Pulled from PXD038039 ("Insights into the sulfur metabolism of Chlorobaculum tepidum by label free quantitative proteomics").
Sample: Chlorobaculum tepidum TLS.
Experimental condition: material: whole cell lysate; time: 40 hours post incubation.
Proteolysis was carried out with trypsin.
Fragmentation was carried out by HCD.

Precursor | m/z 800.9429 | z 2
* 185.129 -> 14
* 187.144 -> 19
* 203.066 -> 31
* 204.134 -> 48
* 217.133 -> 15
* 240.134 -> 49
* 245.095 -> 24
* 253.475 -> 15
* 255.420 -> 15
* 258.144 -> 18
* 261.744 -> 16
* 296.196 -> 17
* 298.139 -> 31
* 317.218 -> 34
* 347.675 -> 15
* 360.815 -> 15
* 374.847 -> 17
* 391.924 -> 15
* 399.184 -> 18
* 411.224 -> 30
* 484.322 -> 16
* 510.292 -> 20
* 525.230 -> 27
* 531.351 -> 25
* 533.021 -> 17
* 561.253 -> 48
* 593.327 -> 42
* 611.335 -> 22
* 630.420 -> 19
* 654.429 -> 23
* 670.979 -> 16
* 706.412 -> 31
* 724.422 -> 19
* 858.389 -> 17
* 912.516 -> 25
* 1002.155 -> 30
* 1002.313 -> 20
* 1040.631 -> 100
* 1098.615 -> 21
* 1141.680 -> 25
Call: SDEKTPAEIVTILGK [secure]
Modified residues: none
Precursor mass error: -0.4 ppm
Bonds covered: 8 of 14
Source protein: NmrA-like domain-containing protein (CT1084, Q8KDG6)
Position in protein: 205-219
Precursor neutral mass: 1599.871 Da
Order taken from the database: S1-D2, E3-K4, P6-E8, T11-I12, G14-K15
Assigned peaks: b2 = 203.066 | y2 = 204.134 | internal PAE = 298.139 | y3 = 317.218 | internal PAEI = 411.224 | internal PAEIV = 510.292 | y5 = 531.351 | b5 = 561.253 | y6 = 630.420 | b8 = 858.389 | y10 = 1040.631 | y11 = 1141.680